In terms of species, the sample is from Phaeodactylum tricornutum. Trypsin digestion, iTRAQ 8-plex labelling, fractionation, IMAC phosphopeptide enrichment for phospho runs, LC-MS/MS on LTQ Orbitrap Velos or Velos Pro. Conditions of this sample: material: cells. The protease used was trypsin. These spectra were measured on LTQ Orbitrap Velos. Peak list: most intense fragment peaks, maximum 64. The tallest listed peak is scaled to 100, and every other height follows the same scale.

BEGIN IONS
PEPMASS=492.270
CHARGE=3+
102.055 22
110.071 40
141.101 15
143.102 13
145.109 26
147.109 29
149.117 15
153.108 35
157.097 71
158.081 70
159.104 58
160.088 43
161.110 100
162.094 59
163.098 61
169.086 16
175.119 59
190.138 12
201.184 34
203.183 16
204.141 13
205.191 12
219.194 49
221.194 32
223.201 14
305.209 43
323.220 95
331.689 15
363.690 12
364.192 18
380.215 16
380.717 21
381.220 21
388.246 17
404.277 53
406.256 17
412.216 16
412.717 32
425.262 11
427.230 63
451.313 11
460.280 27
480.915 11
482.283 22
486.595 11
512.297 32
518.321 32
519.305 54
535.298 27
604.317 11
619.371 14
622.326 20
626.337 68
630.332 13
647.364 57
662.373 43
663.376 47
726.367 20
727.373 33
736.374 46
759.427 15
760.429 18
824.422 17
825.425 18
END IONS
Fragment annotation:
imm(E): 102.055
imm(H): 110.071
y1: 175.119
tag ion: 305.209
b1: 406.256
y3: 425.262
y7(2+): 427.230
parent-NH3(3+): 486.595
y4: 512.297
b2: 535.298
b3-H2O: 604.317
b3: 622.326
y5: 626.337
b4: 736.374
Likeliest peptide: (+304.21)-TESNLNSHLR
Certainty: 0.99
Other candidates: nothing close
Chemical formula: C54[13C]7H103N20[15N]O21
Calculated monoisotopic mass: 1473.7843 Da
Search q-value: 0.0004
From protein: Uncharacterized protein (PHATRDRAFT_49030, B7G994)
Position in protein: 336-345
Species: Phaeodactylum tricornutum